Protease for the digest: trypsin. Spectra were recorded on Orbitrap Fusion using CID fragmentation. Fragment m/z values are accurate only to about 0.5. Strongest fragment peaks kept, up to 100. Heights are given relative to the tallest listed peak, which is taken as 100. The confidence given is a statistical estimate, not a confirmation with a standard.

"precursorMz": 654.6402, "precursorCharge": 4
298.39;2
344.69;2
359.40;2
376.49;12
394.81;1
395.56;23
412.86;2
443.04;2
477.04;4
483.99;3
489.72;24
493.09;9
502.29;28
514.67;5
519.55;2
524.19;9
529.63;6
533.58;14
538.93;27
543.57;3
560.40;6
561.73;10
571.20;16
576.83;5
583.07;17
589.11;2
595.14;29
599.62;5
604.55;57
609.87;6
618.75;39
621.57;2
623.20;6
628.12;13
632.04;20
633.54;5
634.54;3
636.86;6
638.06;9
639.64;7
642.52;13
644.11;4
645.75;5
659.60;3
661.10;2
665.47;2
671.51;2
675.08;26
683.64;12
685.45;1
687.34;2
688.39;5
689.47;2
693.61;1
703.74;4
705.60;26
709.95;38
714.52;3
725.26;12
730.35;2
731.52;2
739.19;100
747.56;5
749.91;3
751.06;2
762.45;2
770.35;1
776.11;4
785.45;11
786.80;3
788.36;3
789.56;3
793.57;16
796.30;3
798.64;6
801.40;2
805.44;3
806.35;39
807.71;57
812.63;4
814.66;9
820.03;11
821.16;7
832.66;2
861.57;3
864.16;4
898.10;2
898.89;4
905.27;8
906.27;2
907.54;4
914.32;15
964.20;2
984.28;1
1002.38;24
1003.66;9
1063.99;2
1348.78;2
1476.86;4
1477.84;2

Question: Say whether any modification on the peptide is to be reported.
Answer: Yes, specifically a TMT 6/10/11-plex tag on the N-terminus, a TMT 6/10/11-plex tag on K2 and a TMT 6/10/11-plex tag on K17.

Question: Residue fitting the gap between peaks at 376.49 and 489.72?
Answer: Here the gap is 113.23, a match for leucine or isoleucine (L/I) with its residue mass of 113.08.

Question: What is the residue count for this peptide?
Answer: A total of 17 residues.

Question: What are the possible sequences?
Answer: [TMT6plex]-SK[TMT6plex]DYIVALQHPVTTDIK[TMT6plex] - 0.99

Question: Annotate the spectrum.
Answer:
- 376.49: y1
- 489.72: y2
- 604.55: y3
- 705.60: y4
- 806.35: y5
- 502.29: y7(2+)
- 776.11: y12(2+)
- 914.32: y14(2+)
- 395.56: b3(2+)
- 477.04: b4(2+)
- 533.58: b5(2+)
- 583.07: b6(2+)
- 618.75: b7(2+)
- 675.08: b8(2+)
- 739.19: b9(2+)
- 807.71: b10(2+)
- 538.93: b10(3+)
- 638.06: b13(3+)
- 709.95: b15(3+)
- 561.73: y8-H2O(2+)

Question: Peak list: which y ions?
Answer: y1, y2, y3, y4, y5, y7, y12 and y14.

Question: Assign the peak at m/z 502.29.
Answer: m/z 502.29 = y7(2+); the last 7 residues (PVTTDIK), charge 2+.